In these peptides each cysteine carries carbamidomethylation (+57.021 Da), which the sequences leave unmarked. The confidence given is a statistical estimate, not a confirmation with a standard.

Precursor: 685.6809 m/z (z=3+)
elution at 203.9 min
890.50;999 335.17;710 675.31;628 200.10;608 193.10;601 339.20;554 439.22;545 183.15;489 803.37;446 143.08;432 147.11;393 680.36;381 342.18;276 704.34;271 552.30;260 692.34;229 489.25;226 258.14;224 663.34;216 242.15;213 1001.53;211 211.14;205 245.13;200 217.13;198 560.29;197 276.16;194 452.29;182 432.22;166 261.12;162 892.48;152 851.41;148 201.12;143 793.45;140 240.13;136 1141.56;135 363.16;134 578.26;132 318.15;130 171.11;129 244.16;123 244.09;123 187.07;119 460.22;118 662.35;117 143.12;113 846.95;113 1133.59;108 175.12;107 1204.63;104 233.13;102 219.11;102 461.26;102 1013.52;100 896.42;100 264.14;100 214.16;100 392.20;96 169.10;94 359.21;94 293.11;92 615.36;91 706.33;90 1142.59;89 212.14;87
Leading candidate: AAGYPPFFADQPIQIYEK (almost certain, 99%)
Modifications: none
Molecular formula: C99H139N21O27
Calculated mass: 2054.0149 Da
Matched intensity: 63%
Cleavages seen: 14 of 17
Fragment ions: b2 143.08 | y1 147.11 | b3 200.10 | y2-H2O 258.14 | y2 276.16 | int(GYP) 318.15 | a4 335.17 | int(QPI) 339.20 | int(PPF) 342.18 | b4 363.16 | int(PFF) 392.20 | a5 432.22 | y3 439.22 | int(PIQI) 452.29 | b5 460.22 | int(PPFF) 489.25 | y4 552.30 | int(PPFFA) 560.29 | int(PFFAD) 578.26 | y5-H2O 662.35 | y5-NH3 663.34 | int(PPFFAD) 675.31 | y5 680.36 | b7 704.34 | y6 793.45 | y14++ 846.95 | b8 851.41 | y7 890.50 | y8-NH3 1001.53 | y9 1133.59 | y10 1204.63

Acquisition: Sample organism: Homo sapiens. Recorded for this sample: material: cell line; strain: JHOS2. Peptides were fragmented with HCD.